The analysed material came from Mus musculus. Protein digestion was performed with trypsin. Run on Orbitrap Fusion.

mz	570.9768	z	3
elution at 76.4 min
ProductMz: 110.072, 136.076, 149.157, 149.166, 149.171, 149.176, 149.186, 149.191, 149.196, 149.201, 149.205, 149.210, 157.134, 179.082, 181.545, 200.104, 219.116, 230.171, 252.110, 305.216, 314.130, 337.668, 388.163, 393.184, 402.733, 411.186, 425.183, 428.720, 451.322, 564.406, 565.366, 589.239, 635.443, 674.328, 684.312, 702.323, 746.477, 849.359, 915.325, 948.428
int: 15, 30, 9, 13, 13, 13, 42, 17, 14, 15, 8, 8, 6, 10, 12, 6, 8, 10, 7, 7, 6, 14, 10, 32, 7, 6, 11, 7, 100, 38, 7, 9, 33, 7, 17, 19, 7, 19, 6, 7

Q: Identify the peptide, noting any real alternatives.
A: YSHNSLM(ox)VQAIK(tmtpro) - firm

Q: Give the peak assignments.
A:
- 451.322: y1
- 564.406: y2
- 635.443: y3
- 136.076: immonium Y
- 849.359: b7
- 702.323: b6
- 684.312: b6-H2O
- 110.072: immonium H
- 425.183: b7²⁺
- 388.163: b3
- 589.239: b5
- 674.328: a6
- 305.216: tag ion
- 252.110: int(HN)
- 948.428: b8
- 746.477: y4-NH3
- 200.104: int(QA)

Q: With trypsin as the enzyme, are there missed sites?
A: Zero.